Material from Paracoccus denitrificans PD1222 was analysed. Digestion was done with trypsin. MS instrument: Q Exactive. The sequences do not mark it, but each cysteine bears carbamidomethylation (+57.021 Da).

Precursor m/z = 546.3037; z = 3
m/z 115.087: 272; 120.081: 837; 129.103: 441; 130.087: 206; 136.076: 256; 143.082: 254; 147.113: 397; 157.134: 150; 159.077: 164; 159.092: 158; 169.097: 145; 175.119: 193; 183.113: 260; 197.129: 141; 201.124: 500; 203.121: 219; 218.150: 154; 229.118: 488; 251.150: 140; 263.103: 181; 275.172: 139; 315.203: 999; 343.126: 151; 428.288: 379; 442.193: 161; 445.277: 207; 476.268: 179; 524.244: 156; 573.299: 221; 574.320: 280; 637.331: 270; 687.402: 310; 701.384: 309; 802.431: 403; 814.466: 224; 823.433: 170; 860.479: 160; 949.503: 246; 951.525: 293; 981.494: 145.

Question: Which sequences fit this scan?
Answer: IDSASVIHISADIPAK
Assignment confidence: firm

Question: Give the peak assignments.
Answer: 129.10 y1-H2O, 130.09 y1-NH3, 147.11 y1, 159.08 SA internal, 169.10 PA internal, 201.12 a2, 218.15 y2, 229.12 b2, 251.15 IH internal, 315.20 y3, 428.29 y4, 476.27 y9++, 701.38 y7, 814.47 y8, 823.43 b8, 951.53 y9

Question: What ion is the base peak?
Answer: m/z 315.203: y3, the last 3 residues (PAK), charge 1+.

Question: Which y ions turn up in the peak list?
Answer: y1, y2, y3, y4, y7, y8 and y9.

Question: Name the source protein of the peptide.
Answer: XcbB/CpsF family capsular polysaccharide biosynthesis protein (Pden_5029, A1BC45), residues 37 to 52.